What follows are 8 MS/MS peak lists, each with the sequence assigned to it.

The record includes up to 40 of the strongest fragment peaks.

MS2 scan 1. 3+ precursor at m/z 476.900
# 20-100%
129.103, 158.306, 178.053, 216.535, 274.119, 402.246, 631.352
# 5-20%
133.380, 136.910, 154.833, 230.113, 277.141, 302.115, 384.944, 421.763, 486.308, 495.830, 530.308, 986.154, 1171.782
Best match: DWENPGVTQLNR (fairly high)
Calculated monoisotopic mass: 1427.6793 Da | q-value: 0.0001 | Taxon: Escherichia coli
Fragment assignments: 631.352 is y5, 402.246 is y3, 274.119 is a2, 530.308 is y4, 230.113 is int TQ, 302.115 is b2

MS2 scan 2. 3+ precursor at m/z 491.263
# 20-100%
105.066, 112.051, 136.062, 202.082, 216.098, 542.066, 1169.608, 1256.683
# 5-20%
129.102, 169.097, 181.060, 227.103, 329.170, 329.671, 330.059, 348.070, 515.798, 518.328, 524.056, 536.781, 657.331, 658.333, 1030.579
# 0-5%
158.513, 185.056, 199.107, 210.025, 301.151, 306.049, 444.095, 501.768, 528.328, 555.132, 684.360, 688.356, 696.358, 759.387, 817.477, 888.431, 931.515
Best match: SQPEVNDAITKAAK (fairly high)
Calculated monoisotopic mass: 1470.7678 Da | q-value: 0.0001 | Taxon: Escherichia coli
Fragment assignments: 1256.683 is y12, 216.098 is b2, 129.102 is y1-18, 1030.579 is y10, 518.328 is y5, 515.798 is y10(2+), 931.515 is y9, 817.477 is y8, 684.360 is y13-17(2+)

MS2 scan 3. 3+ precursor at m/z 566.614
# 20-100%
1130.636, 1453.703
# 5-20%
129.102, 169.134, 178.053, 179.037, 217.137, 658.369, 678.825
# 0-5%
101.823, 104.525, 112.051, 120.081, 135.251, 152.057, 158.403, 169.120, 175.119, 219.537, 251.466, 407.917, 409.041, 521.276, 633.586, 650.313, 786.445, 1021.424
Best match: LMPGEEEVAENPRAR (fairly high)
Calculated monoisotopic mass: 1696.8203 Da | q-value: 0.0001 | Taxon: Escherichia coli
Fragment assignments: 1453.703 is y13, 217.137 is a2, 678.825 is y12(2+), 175.119 is y1, 521.276 is y9(2+), 650.313 is y11(2+)

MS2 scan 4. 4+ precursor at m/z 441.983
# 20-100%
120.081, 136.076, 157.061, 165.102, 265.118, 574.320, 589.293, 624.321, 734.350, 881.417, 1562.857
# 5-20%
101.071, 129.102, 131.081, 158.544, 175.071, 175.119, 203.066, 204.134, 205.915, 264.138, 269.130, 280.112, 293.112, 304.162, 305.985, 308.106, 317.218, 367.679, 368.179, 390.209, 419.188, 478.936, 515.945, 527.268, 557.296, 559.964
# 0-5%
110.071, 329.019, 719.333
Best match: SDQNVRGATVLPHGTGR (fairly high)
Calculated monoisotopic mass: 1763.9027 Da | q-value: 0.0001 | Taxon: Escherichia coli
Fragment assignments: 624.321 is y6, 1562.857 is y15, 390.209 is y4, 264.138 is y5(2+), 175.071 is a2, 203.066 is b2, 175.119 is y1, 559.964 is y16(3+), 478.936 is y14(3+), 101.071 is imm(Q), 527.268 is y5, 110.071 is imm(H)

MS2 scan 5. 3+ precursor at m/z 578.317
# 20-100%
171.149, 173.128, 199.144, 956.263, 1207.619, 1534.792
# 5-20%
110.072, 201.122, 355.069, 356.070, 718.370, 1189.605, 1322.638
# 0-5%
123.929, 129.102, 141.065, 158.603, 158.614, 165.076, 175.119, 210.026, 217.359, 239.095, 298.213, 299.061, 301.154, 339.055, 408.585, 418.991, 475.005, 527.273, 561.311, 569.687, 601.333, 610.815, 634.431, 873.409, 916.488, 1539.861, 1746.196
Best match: VVVLDPGHGGIDTGAIGR (fairly high)
Calculated monoisotopic mass: 1731.9268 Da | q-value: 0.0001 | Taxon: Escherichia coli
Fragment assignments: 1207.619 is y13, 171.149 is a2, 1534.792 is y16, 199.144 is b2, 1322.638 is y14, 1189.605 is y13-18, 110.072 is imm(H), 718.370 is y15(2+), 527.273 is y11(2+), 916.488 is y10, 298.213 is b3, 175.119 is y1

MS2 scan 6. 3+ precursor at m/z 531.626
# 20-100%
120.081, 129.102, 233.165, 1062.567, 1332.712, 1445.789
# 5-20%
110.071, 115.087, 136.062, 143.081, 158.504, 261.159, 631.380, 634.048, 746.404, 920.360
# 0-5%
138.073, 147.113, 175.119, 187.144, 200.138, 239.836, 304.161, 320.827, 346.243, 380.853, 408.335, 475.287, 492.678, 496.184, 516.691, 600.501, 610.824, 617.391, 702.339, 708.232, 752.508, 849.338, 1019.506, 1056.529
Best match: FLIRSETDGVEAKK (high)
Calculated monoisotopic mass: 1591.8570 Da | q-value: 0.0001 | Taxon: Escherichia coli
Fragment assignments: 1332.712 is y12, 120.081 is imm(F), 1445.789 is y13, 129.102 is y1-18, 233.165 is a2, 746.404 is y7, 261.159 is b2, 631.380 is y6, 475.287 is y4, 147.113 is y1, 1019.506 is b9, 200.138 is int AK, 346.243 is y3

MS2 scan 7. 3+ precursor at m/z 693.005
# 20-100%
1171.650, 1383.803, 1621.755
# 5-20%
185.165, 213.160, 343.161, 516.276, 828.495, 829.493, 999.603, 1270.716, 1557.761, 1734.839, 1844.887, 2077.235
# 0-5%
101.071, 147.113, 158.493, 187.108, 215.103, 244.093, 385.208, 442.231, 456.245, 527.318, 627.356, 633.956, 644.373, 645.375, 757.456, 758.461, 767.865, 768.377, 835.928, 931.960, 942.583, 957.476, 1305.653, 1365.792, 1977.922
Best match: VDQLSNDVNAM[Oxidation]RSDVQAAK (fairly high)
Calculated monoisotopic mass: 2075.9906 Da | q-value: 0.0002 | Taxon: Escherichia coli
Fragment assignments: 1621.755 is y15, 1734.839 is y16, 343.161 is b3, 1557.761 is y15-64, 1844.887 is y17-18, 767.865 is y14(2+), 1305.653 is y12, 1977.922 is y18, 101.071 is imm(Q), 147.113 is y1, 215.103 is b2, 187.108 is a2, 456.245 is b4, 931.960 is y17(2+)

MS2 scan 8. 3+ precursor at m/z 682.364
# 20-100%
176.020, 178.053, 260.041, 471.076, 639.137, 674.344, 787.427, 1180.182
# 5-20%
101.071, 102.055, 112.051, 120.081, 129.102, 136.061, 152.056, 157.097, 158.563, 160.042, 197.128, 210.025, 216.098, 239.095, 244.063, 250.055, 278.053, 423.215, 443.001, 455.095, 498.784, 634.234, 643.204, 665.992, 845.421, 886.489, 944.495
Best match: VDAQRGAFVSQVLPNSSAAK (fairly high)
Calculated monoisotopic mass: 2044.0702 Da | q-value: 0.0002 | Taxon: Escherichia coli
Fragment assignments: 674.344 is y7, 787.427 is y8, 129.102 is y1-18, 944.495 is b9, 845.421 is b8, 886.489 is y9, 423.215 is b8(2+), 101.071 is imm(Q), 120.081 is imm(F)

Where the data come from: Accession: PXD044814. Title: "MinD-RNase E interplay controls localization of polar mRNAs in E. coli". Species: Escherichia coli. Proteolysis was carried out with trypsin. The data come from Q Exactive Plus. Processing: isotope clusters collapsed and converted to charge 1; other peaks left as measured.